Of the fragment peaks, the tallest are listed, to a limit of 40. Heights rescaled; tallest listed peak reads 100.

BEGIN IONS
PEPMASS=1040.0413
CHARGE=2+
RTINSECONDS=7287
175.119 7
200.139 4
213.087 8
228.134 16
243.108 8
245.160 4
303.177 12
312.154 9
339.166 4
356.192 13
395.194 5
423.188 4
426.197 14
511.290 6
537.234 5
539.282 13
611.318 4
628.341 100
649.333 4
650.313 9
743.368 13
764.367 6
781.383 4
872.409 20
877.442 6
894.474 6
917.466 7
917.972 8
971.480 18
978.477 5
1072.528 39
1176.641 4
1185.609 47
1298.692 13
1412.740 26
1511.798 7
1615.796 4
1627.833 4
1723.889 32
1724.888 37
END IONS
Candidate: LNQPDVNILTVEDPVEQR - confident, 99%
PTMs: none
Elemental formula: C89H147N25O32
Theoretical neutral mass: 2078.0644 Da
Precursor error: +1.8 ppm
Order not fixed by the main ion series: L1-N2, P4-D5, P14-E16
Matched peaks:
m/z 175.12: y1+
m/z 200.14: a2+
m/z 213.09: int PD
m/z 228.13: b2+
m/z 243.11: int NQ
m/z 303.18: y2+
m/z 312.15: int PDV
m/z 339.17: b3-NH3+
m/z 356.19: b3+
m/z 426.20: int PDVN
m/z 539.28: int PDVNI
m/z 611.32: y5-NH3+
m/z 628.34: y5+
m/z 649.33: b6-H2O+
m/z 650.31: b6-NH3+
m/z 743.37: y6+
m/z 781.38: b7+
m/z 872.41: y7+
m/z 877.44: b8-NH3+
m/z 894.47: b8+
m/z 917.47: y16-H2O++
m/z 917.97: y16-H2O++ isotope
m/z 971.48: y8+
m/z 1072.53: y9+
m/z 1185.61: y10+
m/z 1298.69: y11+
m/z 1412.74: y12+
m/z 1511.80: y13+
m/z 1723.89: y15+
m/z 1724.89: y15+ isotope

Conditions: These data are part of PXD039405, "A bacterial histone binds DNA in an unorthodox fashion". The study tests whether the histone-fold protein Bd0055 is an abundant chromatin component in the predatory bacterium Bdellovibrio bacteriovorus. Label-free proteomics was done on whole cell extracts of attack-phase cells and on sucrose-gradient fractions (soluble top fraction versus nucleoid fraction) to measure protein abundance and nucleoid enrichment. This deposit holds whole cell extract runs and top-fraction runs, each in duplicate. Digest: trypsin. Fragmentation | HCD.